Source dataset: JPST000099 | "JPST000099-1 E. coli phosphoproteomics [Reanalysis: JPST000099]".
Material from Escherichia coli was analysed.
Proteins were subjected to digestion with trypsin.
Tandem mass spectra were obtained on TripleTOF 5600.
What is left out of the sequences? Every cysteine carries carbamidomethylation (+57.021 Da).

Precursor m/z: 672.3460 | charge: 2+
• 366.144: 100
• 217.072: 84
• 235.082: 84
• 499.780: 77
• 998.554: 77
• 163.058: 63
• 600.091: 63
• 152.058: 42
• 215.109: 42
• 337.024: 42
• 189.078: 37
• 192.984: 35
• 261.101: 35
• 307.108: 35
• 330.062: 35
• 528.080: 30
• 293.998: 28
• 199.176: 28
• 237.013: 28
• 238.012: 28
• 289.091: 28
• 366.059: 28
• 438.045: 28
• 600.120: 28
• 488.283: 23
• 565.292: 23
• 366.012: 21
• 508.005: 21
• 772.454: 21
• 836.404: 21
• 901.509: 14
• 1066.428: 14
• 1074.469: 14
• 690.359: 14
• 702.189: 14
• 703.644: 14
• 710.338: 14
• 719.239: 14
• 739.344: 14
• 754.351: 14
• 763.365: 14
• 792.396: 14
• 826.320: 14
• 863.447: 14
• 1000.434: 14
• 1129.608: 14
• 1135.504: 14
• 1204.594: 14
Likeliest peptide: DVMPEVNAVLEK
Conf.: fairly confident
Modifications: none
Chemical formula: C58H98N14O20S
Theoretical neutral mass: 1342.6803 Da
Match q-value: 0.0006
Order not fixed by the main ion series: D1-V2, V6-K12
Marked peaks:
772.454,y7
901.509,y8
998.554,y9
499.780,y9^2
1129.608,y10
565.292,y10^2